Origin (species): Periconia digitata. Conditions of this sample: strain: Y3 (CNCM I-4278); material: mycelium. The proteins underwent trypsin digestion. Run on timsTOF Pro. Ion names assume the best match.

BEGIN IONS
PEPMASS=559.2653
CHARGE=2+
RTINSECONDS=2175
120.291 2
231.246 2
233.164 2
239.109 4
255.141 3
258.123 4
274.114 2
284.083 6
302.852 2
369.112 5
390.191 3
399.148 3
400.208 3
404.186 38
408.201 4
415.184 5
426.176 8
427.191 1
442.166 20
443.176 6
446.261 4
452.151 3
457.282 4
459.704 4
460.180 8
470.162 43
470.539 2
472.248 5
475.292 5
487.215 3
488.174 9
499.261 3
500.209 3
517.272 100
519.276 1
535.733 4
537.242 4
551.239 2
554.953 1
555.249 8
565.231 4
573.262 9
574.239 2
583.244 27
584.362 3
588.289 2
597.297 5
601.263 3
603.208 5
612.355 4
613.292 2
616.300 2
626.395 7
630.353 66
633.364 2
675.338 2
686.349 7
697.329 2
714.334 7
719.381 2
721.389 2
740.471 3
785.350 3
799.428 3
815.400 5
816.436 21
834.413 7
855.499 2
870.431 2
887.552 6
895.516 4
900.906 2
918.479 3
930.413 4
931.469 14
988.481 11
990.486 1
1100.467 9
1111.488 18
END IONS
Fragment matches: y2-H2O+ 239.109, b3-H2O+ 284.083, y3+ 404.186, a4+ 460.180, b4-H2O+ 470.162, b4+ 488.174, y4-H2O+ 499.261, y4+ 517.272, a5+ 573.262, b5-H2O+ 583.244, b5+ 601.263, y5-H2O+ 612.355, y5+ 630.353, a6+ 686.349, b6+ 714.334, y6+ 816.436, y7+ 931.469, y8+ 988.481
Top candidate: EGDWILFTH (confidence 99%)
Modifications: none
Monoisotopic mass: 1116.5240 Da
Precursor error: -7.1 ppm
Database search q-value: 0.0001
Protein: ATP citrate synthase (PDIGIT_LOCUS505, A0A9W4XGA8)
Observed mass: 1116.516 Da
Specificity: one end was not made by the enzyme
Residues whose order the peaks leave open: F7-H9